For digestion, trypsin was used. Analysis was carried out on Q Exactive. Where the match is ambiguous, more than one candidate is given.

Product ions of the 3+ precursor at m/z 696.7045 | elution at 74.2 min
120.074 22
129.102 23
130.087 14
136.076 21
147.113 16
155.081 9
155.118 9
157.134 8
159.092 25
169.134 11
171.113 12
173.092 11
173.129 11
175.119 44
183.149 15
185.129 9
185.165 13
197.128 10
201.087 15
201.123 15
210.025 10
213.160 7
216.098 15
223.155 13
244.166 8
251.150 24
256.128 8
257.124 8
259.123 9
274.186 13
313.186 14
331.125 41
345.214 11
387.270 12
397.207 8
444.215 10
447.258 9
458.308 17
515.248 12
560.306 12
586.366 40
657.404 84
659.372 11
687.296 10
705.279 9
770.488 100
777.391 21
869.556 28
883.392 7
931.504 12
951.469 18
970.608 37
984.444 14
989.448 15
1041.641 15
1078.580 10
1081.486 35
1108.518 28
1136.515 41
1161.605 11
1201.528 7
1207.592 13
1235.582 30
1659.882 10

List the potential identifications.
TNDLAGDGTTTATVLAQAIVR
Est. probability: 0.99
Alternative assignments: none found

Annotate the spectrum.
770.488 is y7; 657.404 is y6; 175.119 is y1; 331.125 is b3; 586.366 is y5; 970.608 is y9; 869.556 is y8; 458.308 is y4; 201.123 is internal-TV; 1041.641 is y10; 216.098 is b2; 313.186 is internal-LAQ; 274.186 is y2; 185.165 is internal-VL-CO; 515.248 is b5; 387.270 is y3; 173.129 is internal-TV-CO; 173.092 is internal-TA; 687.296 is b7; 155.081 is internal-TA-H2O; 185.129 is internal-LA; 157.134 is internal-LA-CO; 213.160 is internal-VL; 1201.528 is b13-H2O

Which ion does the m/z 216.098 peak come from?
m/z 216.098: b2, the first 2 residues (TN), charge 1+.